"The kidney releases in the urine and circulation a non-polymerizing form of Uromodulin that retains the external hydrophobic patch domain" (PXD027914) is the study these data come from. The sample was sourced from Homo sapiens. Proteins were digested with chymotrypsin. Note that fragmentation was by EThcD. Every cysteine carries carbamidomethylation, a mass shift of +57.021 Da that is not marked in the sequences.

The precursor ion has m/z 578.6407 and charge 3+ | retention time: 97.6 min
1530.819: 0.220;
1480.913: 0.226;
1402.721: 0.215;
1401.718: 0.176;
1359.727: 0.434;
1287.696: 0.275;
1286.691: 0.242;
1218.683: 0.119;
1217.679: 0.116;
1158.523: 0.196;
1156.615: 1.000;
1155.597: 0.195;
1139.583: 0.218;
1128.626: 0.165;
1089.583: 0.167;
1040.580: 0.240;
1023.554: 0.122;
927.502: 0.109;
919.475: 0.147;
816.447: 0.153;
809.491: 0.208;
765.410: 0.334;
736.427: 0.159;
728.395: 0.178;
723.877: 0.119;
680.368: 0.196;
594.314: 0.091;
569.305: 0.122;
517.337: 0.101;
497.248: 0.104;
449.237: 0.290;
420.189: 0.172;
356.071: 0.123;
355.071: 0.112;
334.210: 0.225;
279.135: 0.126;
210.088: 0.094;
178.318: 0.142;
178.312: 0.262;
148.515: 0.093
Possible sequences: {"STKDEVIEAVRNLPY": "almost certain"}
Formula: C76H124N20O26; Error: +0.4 ppm; Intensity explained: 42%; Source protein: Collagen alpha-1(XIV) chain (COL14A1, Q05707); Residues: 216-230; Taxon: Homo sapiens; Observed mass: 1732.900 Da; Residues the ladder does not order: S1-T2, E5-E8, A9-V10, R11-N12, P14-Y15
Peak assignments:
mz,ion
279.135,y2
334.210,c3
449.237,c4
680.368,c12^2
728.395,b13^2
765.410,z13^2
816.447,z7
919.475,c8
1089.583,c10
1286.691,z11
1287.696,z11+1
1359.727,c12
1401.718,z12
1402.721,z12+1
1530.819,z13+1